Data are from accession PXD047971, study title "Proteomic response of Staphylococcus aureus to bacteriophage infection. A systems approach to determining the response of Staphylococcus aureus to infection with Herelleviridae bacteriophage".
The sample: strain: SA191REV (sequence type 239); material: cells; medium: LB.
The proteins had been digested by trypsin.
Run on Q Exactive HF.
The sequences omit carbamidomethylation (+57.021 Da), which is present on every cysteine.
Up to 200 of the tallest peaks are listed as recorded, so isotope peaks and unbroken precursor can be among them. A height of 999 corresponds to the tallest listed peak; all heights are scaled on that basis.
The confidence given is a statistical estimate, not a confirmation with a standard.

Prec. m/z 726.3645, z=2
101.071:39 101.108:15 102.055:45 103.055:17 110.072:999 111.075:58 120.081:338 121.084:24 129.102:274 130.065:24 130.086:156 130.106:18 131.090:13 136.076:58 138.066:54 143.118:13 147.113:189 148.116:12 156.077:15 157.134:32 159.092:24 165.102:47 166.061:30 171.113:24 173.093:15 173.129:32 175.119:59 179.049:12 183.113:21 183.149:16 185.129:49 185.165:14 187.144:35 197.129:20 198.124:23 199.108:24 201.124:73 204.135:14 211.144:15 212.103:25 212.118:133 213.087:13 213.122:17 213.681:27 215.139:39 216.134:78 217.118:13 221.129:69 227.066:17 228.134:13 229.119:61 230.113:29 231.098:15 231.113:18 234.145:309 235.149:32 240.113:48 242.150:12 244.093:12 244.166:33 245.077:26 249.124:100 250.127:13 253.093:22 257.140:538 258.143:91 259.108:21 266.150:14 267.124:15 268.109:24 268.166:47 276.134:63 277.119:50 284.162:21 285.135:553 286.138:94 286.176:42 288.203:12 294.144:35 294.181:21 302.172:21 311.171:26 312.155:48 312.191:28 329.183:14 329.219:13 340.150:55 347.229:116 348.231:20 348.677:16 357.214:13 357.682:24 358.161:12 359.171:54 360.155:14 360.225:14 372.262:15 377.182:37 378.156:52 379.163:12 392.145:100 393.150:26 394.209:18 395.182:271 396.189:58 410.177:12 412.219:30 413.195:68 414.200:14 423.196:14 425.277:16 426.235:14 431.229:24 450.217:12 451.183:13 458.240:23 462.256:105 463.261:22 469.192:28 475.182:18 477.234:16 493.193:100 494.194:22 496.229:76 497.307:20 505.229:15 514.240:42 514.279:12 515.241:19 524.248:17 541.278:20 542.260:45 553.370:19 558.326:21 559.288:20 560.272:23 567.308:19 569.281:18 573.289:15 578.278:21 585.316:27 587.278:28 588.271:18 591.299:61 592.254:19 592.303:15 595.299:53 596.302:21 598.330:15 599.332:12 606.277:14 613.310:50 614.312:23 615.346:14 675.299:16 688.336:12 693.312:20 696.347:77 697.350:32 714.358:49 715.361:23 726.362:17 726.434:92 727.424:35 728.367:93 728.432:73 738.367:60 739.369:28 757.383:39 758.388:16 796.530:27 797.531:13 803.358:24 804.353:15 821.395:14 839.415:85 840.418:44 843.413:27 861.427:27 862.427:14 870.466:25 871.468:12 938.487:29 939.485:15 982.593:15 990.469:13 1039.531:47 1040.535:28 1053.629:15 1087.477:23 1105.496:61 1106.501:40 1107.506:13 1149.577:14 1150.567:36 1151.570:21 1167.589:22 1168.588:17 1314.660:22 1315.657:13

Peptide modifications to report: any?
No, none.

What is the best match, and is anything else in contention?
- HFQTVTFEDLSK [firm, 99%]

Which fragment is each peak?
[(110.07, "imm. H"), (285.14, "b2"), (257.14, "a2"), (120.08, "imm. F"), (234.15, "y2"), (129.10, "y1-H2O"), (395.18, "b3-H2O"), (147.11, "y1"), (130.09, "y1-NH3"), (347.23, "y3"), (462.26, "y4"), (249.12, "TF internal"), (493.19, "TFED internal"), (392.15, "FED internal"), (286.14, "b2 isotope"), (258.14, "a2 isotope"), (839.42, "y7"), (216.13, "y2-H2O"), (696.35, "b6-H2O"), (496.23, "b4-H2O"), (201.12, "TV internal"), (221.13, "TF-CO internal"), (413.20, "b3"), (276.13, "FQ internal"), (1105.50, "b9"), (229.12, "DL internal"), (591.30, "y5"), (738.37, "y6"), (111.08, "imm. H isotope"), (396.19, "b3-H2O isotope"), (340.15, "EDL-H2O internal"), (359.17, "FQT-H2O internal"), (595.30, "b5-H2O"), (277.12, "FE internal"), (613.31, "b5"), (714.36, "b6"), (1039.53, "y9"), (102.06, "imm. E"), (840.42, "y7 isotope"), (514.24, "b4"), (1106.50, "b9 isotope"), (101.07, "imm. Q"), (377.18, "FQT internal"), (1150.57, "y10-NH3"), (173.13, "TV-CO internal"), (235.15, "y2 isotope"), (697.35, "b6-H2O isotope"), (230.11, "QT internal"), (938.49, "y8"), (1040.54, "y9 isotope"), (739.37, "y6 isotope"), (585.32, "a5"), (843.41, "b7-H2O"), (861.43, "b7"), (311.17, "QTV-H2O internal"), (245.08, "ED internal"), (393.15, "FED internal isotope"), (212.10, "QT-H2O internal"), (357.68, "b6²⁺"), (121.08, "imm. F isotope"), (614.31, "b5 isotope"), (715.36, "b6 isotope"), (1087.48, "b9-H2O"), (1167.59, "y10"), (463.26, "y4 isotope"), (1314.66, "y11"), (494.19, "TFED internal isotope"), (284.16, "TVT-H2O internal"), (596.30, "b5-H2O isotope"), (259.11, "FE-H2O internal"), (1151.57, "y10-NH3 isotope"), (183.11, "TV-H2O internal"), (302.17, "TVT internal"), (348.23, "y3 isotope"), (515.24, "b4 isotope"), (231.11, "TF-H2O internal"), (130.11, "y1-H2O isotope"), (726.36, "p²⁺"), (227.07, "ED-H2O internal"), (1168.59, "y10 isotope"), (477.23, "VTFE internal"), (348.68, "b6-H2O²⁺"), (505.23, "FEDL internal"), (939.49, "y8 isotope"), (592.30, "y5 isotope"), (573.29, "y5-H2O"), (101.11, "imm. K"), (267.12, "b2-H2O"), (329.18, "QTV internal"), (414.20, "b3 isotope"), (1149.58, "y10-H2O"), (862.43, "b7 isotope"), (329.22, "y3-H2O"), (1315.66, "y11 isotope"), (131.09, "y1-NH3 isotope"), (217.12, "y2-NH3"), (1107.51, "b9 2nd isotope"), (990.47, "b8"), (250.13, "TF internal isotope"), (358.16, "EDL internal"), (148.12, "y1 isotope")]

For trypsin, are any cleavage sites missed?
Missed sites: 0.